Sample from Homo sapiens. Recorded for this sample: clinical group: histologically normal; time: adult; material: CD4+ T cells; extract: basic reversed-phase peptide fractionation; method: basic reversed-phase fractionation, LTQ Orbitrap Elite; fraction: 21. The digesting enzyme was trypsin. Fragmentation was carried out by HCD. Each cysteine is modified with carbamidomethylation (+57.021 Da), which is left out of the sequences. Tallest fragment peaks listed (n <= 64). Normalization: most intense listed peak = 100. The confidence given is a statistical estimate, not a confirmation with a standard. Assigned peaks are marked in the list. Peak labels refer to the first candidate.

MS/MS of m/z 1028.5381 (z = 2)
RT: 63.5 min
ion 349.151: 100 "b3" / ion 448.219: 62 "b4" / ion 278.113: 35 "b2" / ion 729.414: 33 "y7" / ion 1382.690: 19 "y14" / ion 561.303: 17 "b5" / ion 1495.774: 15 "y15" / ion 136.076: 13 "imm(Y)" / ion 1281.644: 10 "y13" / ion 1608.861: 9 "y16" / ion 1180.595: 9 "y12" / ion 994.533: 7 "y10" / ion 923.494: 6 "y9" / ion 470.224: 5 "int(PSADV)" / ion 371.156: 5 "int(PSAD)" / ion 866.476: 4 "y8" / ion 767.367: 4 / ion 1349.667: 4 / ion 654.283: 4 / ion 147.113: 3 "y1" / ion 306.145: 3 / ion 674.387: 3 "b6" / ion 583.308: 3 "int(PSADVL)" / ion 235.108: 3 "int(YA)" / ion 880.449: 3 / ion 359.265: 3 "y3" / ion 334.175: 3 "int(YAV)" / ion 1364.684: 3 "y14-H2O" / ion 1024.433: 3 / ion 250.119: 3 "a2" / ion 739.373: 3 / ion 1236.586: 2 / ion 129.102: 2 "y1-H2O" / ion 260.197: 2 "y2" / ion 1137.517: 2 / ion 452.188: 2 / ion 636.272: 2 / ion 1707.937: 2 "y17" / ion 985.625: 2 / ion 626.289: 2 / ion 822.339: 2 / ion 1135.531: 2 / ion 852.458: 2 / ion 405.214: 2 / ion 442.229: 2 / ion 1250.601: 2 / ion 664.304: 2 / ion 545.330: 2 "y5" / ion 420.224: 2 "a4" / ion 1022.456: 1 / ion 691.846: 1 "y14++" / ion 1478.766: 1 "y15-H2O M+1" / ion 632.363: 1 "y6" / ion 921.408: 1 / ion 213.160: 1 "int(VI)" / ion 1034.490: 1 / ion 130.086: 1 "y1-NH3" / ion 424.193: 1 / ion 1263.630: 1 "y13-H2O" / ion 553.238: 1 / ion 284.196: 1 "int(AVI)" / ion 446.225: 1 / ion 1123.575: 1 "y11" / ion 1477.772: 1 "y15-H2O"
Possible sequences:
1. [Carbamyl]-AYAVILTTGEAGHPSADVLK - 99%
Elemental formula: C91H146N24O30
Calculated mass: 2055.0637 Da
Mass error: -1.0 ppm
Matched intensity: 87%
From protein: Receptor-type tyrosine-protein phosphatase eta (PTPRJ, Q12913)
Protein positions: 849-868
Protein's organism: Homo sapiens
Measured neutral mass: 2055.062 Da